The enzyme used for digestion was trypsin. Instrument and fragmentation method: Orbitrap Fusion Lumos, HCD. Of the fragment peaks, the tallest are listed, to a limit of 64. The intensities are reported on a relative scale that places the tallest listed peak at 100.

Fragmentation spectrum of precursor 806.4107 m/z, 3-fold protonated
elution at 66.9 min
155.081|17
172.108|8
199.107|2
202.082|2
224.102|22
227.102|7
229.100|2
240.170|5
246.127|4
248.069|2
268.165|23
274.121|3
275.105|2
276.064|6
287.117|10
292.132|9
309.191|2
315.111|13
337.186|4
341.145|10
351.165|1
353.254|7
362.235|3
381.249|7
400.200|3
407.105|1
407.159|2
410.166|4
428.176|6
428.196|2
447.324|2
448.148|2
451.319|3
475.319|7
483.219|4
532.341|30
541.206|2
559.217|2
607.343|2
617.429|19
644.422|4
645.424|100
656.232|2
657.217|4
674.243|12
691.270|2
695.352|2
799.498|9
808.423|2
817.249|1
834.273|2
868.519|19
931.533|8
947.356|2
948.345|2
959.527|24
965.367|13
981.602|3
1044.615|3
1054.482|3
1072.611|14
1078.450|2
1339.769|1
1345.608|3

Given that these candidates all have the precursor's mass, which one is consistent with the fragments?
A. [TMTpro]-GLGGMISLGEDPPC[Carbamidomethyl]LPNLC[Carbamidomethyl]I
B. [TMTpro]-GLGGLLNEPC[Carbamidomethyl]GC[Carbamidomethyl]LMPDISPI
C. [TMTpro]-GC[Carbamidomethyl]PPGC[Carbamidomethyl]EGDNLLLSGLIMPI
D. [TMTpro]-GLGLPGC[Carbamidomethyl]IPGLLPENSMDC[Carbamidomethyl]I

Answer: D, [TMTpro]-GLGLPGC[Carbamidomethyl]IPGLLPENSMDC[Carbamidomethyl]I.

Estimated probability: 0.99
Fragment annotation:
292.13: y2 +C[Carbamidomethyl]I
407.16: y3 +D
965.37: y8
1078.45: y9 +L
1345.61: y12 +PGL
362.24: b1 +[TMTpro]-G
475.32: b2 +L
532.34: b3 +G
645.42: b4 +L
799.50: b6 +PG
959.53: b7 +C[Carbamidomethyl]
1072.61: b8 +I
1339.77: b11 +PGL
274.12: y2-18
947.36: y8-18
948.35: y8-17
447.32: a2
617.43: a4
931.53: a7
1044.62: a8
155.08: int(PG)
199.11: int(PE-28)
202.08: int(NS)
227.10: int(PE)
248.07: int(DC[Carbamidomethyl]-28)
268.17: int(GLP)
276.06: int(DC[Carbamidomethyl])
315.11: int(PGC[Carbamidomethyl])
341.15: int(PEN)
381.25: int(LGLP)
407.11: int(MDC[Carbamidomethyl])
428.18: int(PENS)
428.20: int(LPGC[Carbamidomethyl])
448.15: int(NSMD)
559.22: int(PENSM)
607.34: int(PGLLPE)
674.24: int(PENSMD)